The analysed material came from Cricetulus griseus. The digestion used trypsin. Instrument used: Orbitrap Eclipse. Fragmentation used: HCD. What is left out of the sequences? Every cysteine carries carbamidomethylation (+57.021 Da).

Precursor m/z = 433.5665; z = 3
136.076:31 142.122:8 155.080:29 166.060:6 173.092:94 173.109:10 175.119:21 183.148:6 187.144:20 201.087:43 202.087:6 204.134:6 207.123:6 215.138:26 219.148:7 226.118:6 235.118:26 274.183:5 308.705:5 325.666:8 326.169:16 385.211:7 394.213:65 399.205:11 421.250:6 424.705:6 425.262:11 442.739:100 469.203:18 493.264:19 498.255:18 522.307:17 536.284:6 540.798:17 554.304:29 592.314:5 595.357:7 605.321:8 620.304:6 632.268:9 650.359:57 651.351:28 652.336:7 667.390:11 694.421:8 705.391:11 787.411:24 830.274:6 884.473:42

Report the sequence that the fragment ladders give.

Precursor neutral mass is 1297.678 Da (m/z 433.5665, charge state 3+).

From a start of water plus a proton (19.018), the y ions read from the C-terminal end:
y1 175.119: +156.101 = R
y2 274.183: +99.064 = V
y3 421.250: +147.067 = F
y4 522.307: +101.057 = T
y5 650.359: +128.052 = Q
y6 787.411: +137.052 = H
y7 884.473: +97.062 = P
MH+ - last y ion: 414.21 = a stretch that the mass alone does not identify

These steps get as far as <gap 414.21>PHQTFVR, leaving the gaps open.

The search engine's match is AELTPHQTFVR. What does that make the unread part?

414.21 = AELT (calculated 414.211)
Total: 1297.678 Da calculated, 1297.678 Da from the precursor.

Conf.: 0.99
Peak labels:
y1+	175.12
y2+	274.18
y3+	421.25
y4+	522.31
y5+	650.36
y6+	787.41
y6++	394.21
y7+	884.47
y7++	442.74
y8++	493.26
b2+	201.09
y6-H2O++	385.21
y9-H2O++	540.80
y10-H2O++	605.32
a2+	173.09
internal LT-CO	187.14
internal PH-CO	207.12
internal LT	215.14
internal PH	235.12